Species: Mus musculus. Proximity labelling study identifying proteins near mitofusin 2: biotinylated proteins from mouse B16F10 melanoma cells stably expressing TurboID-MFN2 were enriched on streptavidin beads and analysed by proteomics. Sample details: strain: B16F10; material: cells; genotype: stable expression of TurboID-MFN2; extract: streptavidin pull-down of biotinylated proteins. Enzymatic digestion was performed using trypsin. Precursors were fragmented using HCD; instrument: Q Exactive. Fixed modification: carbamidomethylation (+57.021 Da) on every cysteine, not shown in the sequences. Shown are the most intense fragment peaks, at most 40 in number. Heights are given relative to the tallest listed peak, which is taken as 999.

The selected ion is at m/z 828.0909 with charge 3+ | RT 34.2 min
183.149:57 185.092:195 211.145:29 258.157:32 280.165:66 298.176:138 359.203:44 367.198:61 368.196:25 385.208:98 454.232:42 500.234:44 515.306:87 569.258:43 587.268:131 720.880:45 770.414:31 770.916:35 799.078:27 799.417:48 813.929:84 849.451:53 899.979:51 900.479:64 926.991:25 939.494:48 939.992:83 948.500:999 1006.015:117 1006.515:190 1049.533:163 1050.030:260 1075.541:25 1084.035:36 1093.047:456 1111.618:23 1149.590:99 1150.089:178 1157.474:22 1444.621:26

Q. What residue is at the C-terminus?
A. R (arginine).

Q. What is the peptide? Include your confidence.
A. SPISSDPTASVTNNPILSADRPSR
Chance of being right: 0.99

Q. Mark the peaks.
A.
359.203 y3
515.306 y4
258.157 y4²⁺
1111.618 y10
720.880 y13²⁺
770.414 y14²⁺
813.929 y15²⁺
849.451 y16²⁺
899.979 y17²⁺
948.500 y18²⁺
1006.015 y19²⁺
1049.533 y20²⁺
1093.047 y21²⁺
1149.590 y22²⁺
799.078 y23³⁺
185.092 b2
298.176 b3
385.208 b4
587.268 b6
939.494 y18-H2O²⁺
939.992 y18-NH3²⁺
1084.035 y21-H2O²⁺
280.165 b3-H2O
367.198 b4-H2O
454.232 b5-H2O
569.258 b6-H2O
183.149 int(PI-CO)
211.145 int(PI)
500.234 int(PISSD)
770.916 y14²⁺ M+1
799.417 y23³⁺ M+1
900.479 y17²⁺ M+1
1006.515 y19²⁺ M+1
1050.030 y20²⁺ M+1
1150.089 y22²⁺ M+1